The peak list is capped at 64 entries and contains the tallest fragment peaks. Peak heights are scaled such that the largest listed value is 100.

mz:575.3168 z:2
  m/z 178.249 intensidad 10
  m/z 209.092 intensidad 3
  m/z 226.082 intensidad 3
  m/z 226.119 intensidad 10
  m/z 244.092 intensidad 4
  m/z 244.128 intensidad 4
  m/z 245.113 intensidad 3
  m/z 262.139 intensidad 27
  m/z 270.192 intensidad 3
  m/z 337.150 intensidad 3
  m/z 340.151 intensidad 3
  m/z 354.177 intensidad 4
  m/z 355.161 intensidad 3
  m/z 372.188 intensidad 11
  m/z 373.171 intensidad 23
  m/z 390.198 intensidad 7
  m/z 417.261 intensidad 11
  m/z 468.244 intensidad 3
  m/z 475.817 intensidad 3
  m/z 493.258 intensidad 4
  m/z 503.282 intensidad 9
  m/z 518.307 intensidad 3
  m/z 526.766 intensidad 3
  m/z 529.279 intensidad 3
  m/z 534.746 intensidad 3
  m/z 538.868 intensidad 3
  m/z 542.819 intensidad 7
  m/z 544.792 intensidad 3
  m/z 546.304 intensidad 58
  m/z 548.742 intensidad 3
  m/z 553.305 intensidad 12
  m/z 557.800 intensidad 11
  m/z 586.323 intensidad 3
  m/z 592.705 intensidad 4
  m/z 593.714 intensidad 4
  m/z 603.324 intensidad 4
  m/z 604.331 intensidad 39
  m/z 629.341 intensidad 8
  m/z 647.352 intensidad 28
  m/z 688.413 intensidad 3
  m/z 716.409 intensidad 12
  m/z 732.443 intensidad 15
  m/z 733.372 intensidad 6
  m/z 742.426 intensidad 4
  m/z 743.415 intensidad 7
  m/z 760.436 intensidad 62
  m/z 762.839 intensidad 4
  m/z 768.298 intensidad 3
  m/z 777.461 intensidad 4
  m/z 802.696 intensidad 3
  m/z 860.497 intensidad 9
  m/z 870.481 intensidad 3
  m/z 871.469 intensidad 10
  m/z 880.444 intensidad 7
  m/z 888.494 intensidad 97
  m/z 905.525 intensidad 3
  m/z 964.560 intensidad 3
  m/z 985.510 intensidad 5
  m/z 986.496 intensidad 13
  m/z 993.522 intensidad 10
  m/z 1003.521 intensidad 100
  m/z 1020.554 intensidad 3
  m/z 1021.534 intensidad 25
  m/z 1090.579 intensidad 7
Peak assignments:
1003.52 b8
888.49 b7
760.44 b6
546.30 b4
604.33 y5
647.35 b5
262.14 y2
373.17 y3-NH3
732.44 a6
986.50 b8-NH3
372.19 y3-H2O
417.26 b3
871.47 b7-NH3
993.52 y8
503.28 y4
860.50 a7
629.34 b5-H2O
743.42 b6-NH3
390.20 y3
880.44 y7
733.37 y6
985.51 b8-H2O
244.13 y2-H2O
244.09 internal-QD
742.43 b6-H2O
493.26 b8-H2O 2+
586.32 y5-H2O
870.48 b7-H2O
270.19 b2
518.31 a4
245.11 y2-NH3
529.28 b4-NH3
Best candidate: RIFETLQDK (confidence 0.99)
Formula: C51H84N14O16; Theoretical neutral mass: 1148.6190 Da; Precursor error: +0.1 ppm; Bond coverage: 8 of 8; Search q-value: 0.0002; Source protein: Tuftelin-interacting protein 11 (TFIP11, Q9UBB9); Protein positions: 402-410; Species: Homo sapiens; Residues the ladder does not order: none

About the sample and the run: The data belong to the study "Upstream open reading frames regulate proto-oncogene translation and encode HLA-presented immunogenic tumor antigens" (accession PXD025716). This sample is of Homo sapiens origin. The sample: material: CD34-enriched hematopoietic progenitor cells from mobilized blood; clinical group: benign (no hematological malignancy); extract: HLA class I peptides (W6/32 immunoaffinity); method: nano-LC-MS/MS, Orbitrap Fusion Lumos, CID, positive. Digestion enzyme: none used. Precursor fragmentation: CID.